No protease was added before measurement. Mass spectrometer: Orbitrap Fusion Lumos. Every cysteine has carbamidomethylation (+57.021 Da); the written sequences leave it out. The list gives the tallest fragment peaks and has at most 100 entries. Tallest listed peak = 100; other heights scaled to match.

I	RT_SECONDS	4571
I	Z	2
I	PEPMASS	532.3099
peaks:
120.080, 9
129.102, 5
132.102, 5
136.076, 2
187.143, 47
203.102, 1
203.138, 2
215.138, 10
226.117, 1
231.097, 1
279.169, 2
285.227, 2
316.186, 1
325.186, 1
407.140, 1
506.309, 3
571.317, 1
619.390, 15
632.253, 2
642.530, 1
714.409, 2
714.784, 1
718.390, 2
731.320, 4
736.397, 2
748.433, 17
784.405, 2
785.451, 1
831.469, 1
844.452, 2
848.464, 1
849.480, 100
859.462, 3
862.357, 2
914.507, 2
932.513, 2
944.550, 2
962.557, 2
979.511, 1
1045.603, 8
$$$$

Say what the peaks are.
{"y1": 132.102, "y2": 279.169, "y4": 506.309, "y5": 619.390, "y6": 748.433, "y7": 849.480, "y8": 962.557, "b2": 215.138, "b3": 316.186, "b6": 714.409, "b7": 785.451, "b8": 932.513, "y7-H2O": 831.469, "y8-H2O": 944.550, "b8-H2O": 914.507, "a2": 187.143, "int. TE-CO": 203.102, "int. TE": 231.097, "imm F": 120.080}

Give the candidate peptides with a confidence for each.
  TLTELRAFL	99%

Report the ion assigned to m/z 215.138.
The signal at m/z 215.138 is annotated b2: the first 2 residues (TL), charge 1+.

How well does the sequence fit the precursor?
Against the calculated m/z of 532.3109, the error is -2.0 ppm.

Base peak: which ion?
The peak at m/z 849.480 is the ion y7, which here means the last 7 residues (TELRAFL), charge 1+.